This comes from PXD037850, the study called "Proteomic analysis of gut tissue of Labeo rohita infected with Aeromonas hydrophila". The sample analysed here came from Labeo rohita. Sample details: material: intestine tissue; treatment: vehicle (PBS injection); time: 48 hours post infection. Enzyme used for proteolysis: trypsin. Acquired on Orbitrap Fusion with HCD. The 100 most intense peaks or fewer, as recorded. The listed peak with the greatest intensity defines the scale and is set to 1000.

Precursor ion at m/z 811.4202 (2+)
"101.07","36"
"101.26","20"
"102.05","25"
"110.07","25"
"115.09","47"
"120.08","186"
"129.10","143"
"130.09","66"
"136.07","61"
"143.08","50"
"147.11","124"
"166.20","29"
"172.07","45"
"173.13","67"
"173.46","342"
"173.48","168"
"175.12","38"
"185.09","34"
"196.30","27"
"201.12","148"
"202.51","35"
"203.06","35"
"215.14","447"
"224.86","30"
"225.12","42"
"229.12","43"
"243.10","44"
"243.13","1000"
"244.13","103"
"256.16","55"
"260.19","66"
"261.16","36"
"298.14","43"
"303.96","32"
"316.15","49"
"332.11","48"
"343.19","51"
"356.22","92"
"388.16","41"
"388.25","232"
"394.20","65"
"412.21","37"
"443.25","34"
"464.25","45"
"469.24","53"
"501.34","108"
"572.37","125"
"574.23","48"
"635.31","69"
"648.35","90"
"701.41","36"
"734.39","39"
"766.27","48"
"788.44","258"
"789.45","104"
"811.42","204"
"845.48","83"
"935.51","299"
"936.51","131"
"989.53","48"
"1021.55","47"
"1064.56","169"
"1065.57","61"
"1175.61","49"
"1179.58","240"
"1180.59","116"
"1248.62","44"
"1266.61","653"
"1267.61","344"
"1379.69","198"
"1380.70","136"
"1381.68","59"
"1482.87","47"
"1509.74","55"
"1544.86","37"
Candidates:
  LEISDEFSEAIGALK [0.99]
Elemental formula: C72H116N16O26 | Monoisotopic mass: 1620.8247 Da | Intensity explained: 71% | Backbone bonds with an ion: 12 of 14 | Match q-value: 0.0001 | Organism: Labeo rohita | Measured neutral mass: 1620.826 Da | Order taken from the database: L1-E2, G12-A13
Labelled peaks:
- 102.05: imm E
- 120.08: imm F
- 129.10: y(1)-H2O
- 130.09: y(1)-NH3
- 147.11: y(1)
- 173.13: int IS-CO
- 201.12: int IS
- 203.06: int SD
- 215.14: a(2)
- 225.12: b(2)-H2O
- 243.13: b(2)
- 244.13: b(2) 13C
- 260.19: y(2)
- 298.14: int ISD-H2O
- 316.15: int ISD
- 332.11: int SDE
- 356.22: b(3)
- 388.25: y(4)
- 443.25: b(4)
- 501.34: y(5)
- 572.37: y(6)
- 701.41: y(7)
- 788.44: y(8)
- 789.45: y(8) 13C
- 935.51: y(9)
- 936.51: y(9) 13C
- 1064.56: y(10)
- 1065.57: y(10) 13C
- 1179.58: y(11)
- 1180.59: y(11) 13C
- 1266.61: y(12)
- 1267.61: y(12) 13C
- 1379.69: y(13)
- 1380.70: y(13) 13C